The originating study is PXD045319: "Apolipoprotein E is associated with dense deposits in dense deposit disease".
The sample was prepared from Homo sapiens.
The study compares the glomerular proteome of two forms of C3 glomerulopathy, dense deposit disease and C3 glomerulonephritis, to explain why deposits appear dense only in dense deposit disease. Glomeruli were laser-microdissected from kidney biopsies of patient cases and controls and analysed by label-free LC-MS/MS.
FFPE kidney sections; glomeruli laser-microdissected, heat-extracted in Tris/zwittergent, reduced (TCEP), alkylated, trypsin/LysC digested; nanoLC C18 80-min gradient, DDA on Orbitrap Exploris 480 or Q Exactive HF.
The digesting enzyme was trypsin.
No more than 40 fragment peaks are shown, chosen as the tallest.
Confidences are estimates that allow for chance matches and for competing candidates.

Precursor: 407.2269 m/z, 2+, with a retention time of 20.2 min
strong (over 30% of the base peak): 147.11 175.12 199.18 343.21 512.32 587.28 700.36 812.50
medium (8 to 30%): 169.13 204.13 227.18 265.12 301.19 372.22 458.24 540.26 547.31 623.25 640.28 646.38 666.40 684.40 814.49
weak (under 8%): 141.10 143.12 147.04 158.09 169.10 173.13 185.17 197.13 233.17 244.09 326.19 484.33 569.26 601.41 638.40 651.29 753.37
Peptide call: IIEDPAR [0.99]
Mods: none
Precursor error: +0.0 ppm
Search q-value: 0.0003
Protein's organism: Homo sapiens
Neutral mass: 812.439 Da
What each peak is:
- 343.21: y3
- 587.28: y5
- 199.18: a2
- 700.36: y6
- 175.12: y1
- 458.24: y4
- 227.18: b2
- 569.26: y5-H2O
- 141.10: int(PA-CO)
- 158.09: y1-NH3
- 326.19: y3-NH3
- 169.10: int(PA)